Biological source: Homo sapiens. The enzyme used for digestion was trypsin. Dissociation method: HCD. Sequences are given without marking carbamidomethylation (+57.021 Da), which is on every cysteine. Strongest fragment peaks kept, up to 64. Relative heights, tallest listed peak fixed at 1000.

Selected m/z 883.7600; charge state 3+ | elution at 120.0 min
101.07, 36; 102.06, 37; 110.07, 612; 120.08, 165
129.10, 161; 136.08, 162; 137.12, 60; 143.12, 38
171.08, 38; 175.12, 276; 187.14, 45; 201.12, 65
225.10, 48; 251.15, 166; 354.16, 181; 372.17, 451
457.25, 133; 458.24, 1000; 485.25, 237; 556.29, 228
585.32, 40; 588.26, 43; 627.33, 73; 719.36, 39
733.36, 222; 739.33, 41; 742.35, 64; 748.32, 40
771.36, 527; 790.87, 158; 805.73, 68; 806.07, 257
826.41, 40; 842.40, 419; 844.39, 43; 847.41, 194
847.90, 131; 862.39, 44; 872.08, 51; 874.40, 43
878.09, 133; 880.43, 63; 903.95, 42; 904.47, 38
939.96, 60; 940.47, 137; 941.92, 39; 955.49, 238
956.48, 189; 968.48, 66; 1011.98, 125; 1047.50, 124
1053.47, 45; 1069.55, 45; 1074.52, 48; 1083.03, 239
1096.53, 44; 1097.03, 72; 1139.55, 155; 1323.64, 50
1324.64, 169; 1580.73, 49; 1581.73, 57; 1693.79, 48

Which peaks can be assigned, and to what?
175.12 → y1
458.24 → y4
771.36 → y7
842.40 → y8
955.49 → y9
733.36 → y15^2
1580.73 → y16
790.87 → y16^2
1693.79 → y17
847.41 → y17^2
903.95 → y18^2
1011.98 → y20^2
1047.50 → y21^2
1083.03 → y22^2
1139.55 → y23^2
805.73 → y24^3
372.17 → b3
485.25 → b4
556.29 → b5
627.33 → b6
742.35 → b7
956.48 → b9
1069.55 → b10
847.90 → b17^2
904.47 → b18^2
939.96 → b19^2
1096.53 → b22^2
1074.52 → y10-H2O
354.16 → b3-H2O
457.25 → a4
878.09 → parent-NH3^3
225.10 → internal SH
251.15 → internal HL
110.07 → imm H
120.08 → imm F
1097.03 → b22^2 13C
1581.73 → y16 13C

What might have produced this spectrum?
FSHLAADTIIN(deam)GGATSHLAPTDPADR
Probability: 90%